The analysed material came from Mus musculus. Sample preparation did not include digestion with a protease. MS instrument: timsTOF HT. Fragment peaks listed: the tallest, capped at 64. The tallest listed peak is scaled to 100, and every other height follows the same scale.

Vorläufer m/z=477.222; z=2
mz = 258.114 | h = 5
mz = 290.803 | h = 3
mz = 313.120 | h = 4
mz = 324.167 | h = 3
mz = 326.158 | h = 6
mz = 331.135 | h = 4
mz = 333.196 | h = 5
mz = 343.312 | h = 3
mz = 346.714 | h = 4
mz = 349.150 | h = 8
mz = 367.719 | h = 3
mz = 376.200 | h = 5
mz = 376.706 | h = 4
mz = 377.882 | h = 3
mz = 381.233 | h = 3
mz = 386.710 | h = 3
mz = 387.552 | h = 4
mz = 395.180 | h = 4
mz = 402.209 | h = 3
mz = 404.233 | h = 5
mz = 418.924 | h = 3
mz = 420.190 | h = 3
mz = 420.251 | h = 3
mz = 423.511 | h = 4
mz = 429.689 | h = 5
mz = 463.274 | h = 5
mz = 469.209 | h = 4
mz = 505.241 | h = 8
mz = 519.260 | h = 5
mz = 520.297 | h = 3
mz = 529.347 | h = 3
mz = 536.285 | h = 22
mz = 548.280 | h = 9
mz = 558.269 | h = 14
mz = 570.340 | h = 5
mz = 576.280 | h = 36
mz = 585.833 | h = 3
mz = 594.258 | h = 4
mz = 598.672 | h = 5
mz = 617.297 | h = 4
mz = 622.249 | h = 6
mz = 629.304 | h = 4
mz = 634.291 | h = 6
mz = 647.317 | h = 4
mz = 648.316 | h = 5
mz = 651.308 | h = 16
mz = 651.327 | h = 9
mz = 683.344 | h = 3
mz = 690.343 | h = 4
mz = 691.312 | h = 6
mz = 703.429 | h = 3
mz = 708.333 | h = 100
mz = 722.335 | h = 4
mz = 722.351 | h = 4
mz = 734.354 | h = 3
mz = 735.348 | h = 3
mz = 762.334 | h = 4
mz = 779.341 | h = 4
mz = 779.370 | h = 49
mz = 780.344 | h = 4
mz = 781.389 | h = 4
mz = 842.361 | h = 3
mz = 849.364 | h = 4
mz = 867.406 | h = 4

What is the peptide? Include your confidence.
SSAGDGFKAN
Assignment confidence: high
Alternatives: none

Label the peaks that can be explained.
y6^2+ at 326.158; internal GFKA at 404.233; y5-NH3 at 519.260; y5 at 536.285; b7 at 622.249; y6-NH3 at 634.291; y6 at 651.308; y7-NH3 at 691.312; y7 at 708.333; y8 at 779.370

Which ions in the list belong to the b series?
b7.

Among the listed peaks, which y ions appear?
y5, y6, y7 and y8.

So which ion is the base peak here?
The ion y7 accounts for m/z 708.333: the last 7 residues (GDGFKAN), charge 1+.